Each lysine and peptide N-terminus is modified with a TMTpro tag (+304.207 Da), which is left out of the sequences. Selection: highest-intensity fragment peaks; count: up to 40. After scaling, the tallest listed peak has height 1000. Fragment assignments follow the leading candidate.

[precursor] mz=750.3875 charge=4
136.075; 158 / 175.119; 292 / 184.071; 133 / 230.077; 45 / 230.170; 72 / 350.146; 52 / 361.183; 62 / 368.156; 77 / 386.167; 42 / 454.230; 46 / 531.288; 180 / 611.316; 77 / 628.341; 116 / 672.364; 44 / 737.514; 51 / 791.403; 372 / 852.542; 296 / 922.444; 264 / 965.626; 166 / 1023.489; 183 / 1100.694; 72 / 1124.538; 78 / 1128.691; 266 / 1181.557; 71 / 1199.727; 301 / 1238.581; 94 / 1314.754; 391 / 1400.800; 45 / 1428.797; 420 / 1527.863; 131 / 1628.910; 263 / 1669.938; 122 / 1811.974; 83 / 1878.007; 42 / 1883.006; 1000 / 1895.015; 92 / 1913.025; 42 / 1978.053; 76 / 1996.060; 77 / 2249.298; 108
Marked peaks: y1 175.119, y3 361.183, y5 531.288, y6 628.341, y7 791.403, y8 922.444, y9 1023.489, y10 1124.538, y11 1181.557, y12 1238.581, b1 737.514, b2 852.542, b3 965.626, b4 1128.691, b5 1199.727, y6-17 611.316, a4 1100.694, PGIAD internal 454.230, imm. Y 136.075
Peptide candidates:
- KDLYANNVM[Oxidation]SGGTTMYPGIADR (confidence 99%)
Molecular formula: C117[13C]14H210N30[15N]4O41S2
Monoisotopic mass: 2997.5185 Da
Precursor error: +0.8 ppm
Bonds covered: 15 of 21
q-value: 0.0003
Species: Mus musculus
Neutral mass: 2997.521 Da

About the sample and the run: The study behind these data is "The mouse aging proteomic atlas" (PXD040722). Organism(s): Mus musculus. Sample conditions: strain: C57BL/6J; genotype: wild type; mixed in run: ages 6, 15, 24 and 30 months. The digestion used trypsin. The peptides were measured on Orbitrap Fusion Lumos.